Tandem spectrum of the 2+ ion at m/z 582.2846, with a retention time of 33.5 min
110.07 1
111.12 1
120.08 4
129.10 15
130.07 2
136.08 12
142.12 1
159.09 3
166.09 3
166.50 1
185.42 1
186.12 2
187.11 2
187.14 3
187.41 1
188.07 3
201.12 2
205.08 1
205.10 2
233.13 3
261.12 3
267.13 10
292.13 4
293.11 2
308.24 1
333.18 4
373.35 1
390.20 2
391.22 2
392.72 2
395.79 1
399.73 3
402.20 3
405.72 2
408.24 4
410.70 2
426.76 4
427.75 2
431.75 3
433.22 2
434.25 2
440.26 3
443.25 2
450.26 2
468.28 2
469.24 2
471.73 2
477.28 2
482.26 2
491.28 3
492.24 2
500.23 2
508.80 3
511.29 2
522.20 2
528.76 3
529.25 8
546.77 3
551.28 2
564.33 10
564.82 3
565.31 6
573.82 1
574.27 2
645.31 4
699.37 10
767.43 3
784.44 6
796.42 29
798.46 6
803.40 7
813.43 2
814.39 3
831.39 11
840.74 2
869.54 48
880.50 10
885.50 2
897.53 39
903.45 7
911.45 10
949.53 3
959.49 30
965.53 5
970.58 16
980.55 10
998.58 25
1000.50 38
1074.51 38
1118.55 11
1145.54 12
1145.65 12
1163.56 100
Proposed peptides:
* YPNRNWKDA | 0.99
Mods: none
Mass error: +2.3 ppm
Explained intensity: 44%
Bond coverage: 6 of 8
From protein: Coatomer subunit alpha (COPA, P53621)
Residues: 982-990
Protein's organism: Homo sapiens
Order taken from the database: N3-N5
Interpreted peaks: 136.08 -> immonium Y, 159.09 -> immonium W, 205.08 -> y2, 233.13 -> a2, 261.12 -> b2, 333.18 -> y3, 471.73 -> b7-17^2, 492.24 -> y8-17^2, 528.76 -> b8-18^2, 529.25 -> b8-17^2, 645.31 -> b5, 796.42 -> int(PNRNWK), 803.40 -> a6, 831.39 -> b6, 903.45 -> y7, 959.49 -> b7, 1000.50 -> y8, 1074.51 -> b8, 1163.56 -> precursor
Probably mixed in: ITKRGQNVTF (2+), giving 166.09 -> y1, 267.13 -> y2, 798.46 -> b7, 897.53 -> b8, 949.53 -> y8, 998.58 -> b9

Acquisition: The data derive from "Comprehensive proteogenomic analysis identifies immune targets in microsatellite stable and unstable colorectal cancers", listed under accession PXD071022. This sample is of Homo sapiens origin. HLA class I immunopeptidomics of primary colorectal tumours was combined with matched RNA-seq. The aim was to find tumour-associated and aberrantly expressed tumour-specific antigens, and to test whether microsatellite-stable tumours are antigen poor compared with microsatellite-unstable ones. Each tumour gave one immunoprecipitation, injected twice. The sample: material: primary tumor tissue (colon); clinical group: colorectal adenocarcinoma; extract: HLA class I peptides (W6/32 immunoprecipitation). Take into account that no protease digestion was applied to these peptides. MS instrument: Orbitrap Ascend.